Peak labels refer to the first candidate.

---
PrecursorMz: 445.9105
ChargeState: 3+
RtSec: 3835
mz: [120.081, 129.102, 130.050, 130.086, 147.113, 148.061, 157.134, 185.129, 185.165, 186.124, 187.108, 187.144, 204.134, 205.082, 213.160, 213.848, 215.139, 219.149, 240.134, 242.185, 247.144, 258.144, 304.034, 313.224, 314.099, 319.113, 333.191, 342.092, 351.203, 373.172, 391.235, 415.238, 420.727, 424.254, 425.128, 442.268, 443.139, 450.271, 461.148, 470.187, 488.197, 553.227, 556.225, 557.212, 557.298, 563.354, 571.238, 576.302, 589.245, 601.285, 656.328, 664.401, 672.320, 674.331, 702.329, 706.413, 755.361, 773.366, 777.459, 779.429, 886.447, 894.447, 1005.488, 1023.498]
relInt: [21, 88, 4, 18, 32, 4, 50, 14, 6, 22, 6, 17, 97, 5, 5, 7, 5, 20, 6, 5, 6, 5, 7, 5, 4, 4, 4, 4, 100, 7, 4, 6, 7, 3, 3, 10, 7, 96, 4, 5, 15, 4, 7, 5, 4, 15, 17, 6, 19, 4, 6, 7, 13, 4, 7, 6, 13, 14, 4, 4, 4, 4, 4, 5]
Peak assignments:
m/z 147.113: y1
m/z 204.134: y2
m/z 351.203: y3
m/z 450.271: y4
m/z 563.354: y5
m/z 664.401: y6
m/z 779.429: y7
m/z 1023.498: y9
m/z 576.302: y10^2
m/z 185.129: b2
m/z 313.224: b3
m/z 442.268: b4
m/z 557.298: b5
m/z 672.320: b6
m/z 773.366: b7
m/z 886.447: b8
m/z 129.102: y1-H2O
m/z 130.086: y1-NH3
m/z 186.124: y2-H2O
m/z 187.108: y2-NH3
m/z 333.191: y3-H2O
m/z 1005.488: y9-H2O
m/z 424.254: b4-H2O
m/z 755.361: b7-H2O
m/z 157.134: a2
m/z 185.165: int IV-CO
m/z 187.144: int TI-CO
m/z 213.160: int IV
m/z 215.139: int TI
m/z 219.149: int VF-CO
m/z 240.134: int KE-H2O
m/z 242.185: int LK
m/z 247.144: int VF
m/z 258.144: int KE
m/z 373.172: int KEN[Deamidated]
m/z 461.148: int EN[Deamidated]DT
m/z 488.197: int KEN[Deamidated]D
m/z 120.081: imm F
Suggested sequence: ALKEN[Deamidated]DTIVFGK
Posterior probability: 0.99
PTMs: deamidation on N5; Intensity explained: 83%; Measured neutral mass: 1334.710 Da; Order taken from the database: A1-L2

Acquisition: Source species: Helicobacter cinaedi CCUG 18818 = ATCC BAA-847. Sample details: strain: ATCC BAA-847. The protein sample was treated with trypsin for digestion. Measurements were performed with Q Exactive HF as the instrument.